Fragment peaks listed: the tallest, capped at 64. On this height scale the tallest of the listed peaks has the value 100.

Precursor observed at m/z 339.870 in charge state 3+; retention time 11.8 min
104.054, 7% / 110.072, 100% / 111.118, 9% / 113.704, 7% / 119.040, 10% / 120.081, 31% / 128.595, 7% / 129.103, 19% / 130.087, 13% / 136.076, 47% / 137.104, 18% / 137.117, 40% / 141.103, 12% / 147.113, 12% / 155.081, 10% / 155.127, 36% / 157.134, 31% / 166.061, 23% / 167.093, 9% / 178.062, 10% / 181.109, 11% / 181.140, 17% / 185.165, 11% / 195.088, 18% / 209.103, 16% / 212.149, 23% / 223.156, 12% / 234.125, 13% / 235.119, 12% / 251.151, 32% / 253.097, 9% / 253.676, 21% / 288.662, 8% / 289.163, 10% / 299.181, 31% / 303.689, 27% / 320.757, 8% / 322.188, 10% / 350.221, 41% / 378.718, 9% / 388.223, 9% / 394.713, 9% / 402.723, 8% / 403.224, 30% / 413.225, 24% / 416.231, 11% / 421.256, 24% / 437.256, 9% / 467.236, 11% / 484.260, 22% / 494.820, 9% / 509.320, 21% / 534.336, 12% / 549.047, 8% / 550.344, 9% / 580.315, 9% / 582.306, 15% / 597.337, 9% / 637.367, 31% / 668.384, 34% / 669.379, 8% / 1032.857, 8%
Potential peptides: {"VIHAIANSGK[+8.0142]": 0.99}
Chemical formula: C38[13C]6H76N12[15N]2O13
Protein's organism: Homo sapiens
Neutral mass: 1016.588 Da
Interpreted peaks: 110.072: Imm-H | 137.117: y1-18 | 155.127: y1 | 185.165: a2 | 212.149: y2 | 234.125: y5-17^2+ | 299.181: y3 | 322.188: int(IHA) | 350.221: b3 | 394.713: y8-17^2+ | 403.224: y8^2+ | 413.225: y4 | 421.256: b4 | 467.236: y5-17 | 484.260: y5 | 534.336: b5 | 580.315: y6-17 | 597.337: y6 | 668.384: y7

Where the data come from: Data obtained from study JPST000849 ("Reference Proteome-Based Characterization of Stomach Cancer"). Taxonomy: Homo sapiens. Sample details: strain: SNU-16; material: cells; health: stomach cancer; fraction: fraction 6. Proteins were cut into peptides with trypsin. Fragmentation was carried out by HCD, with Q Exactive as the instrument.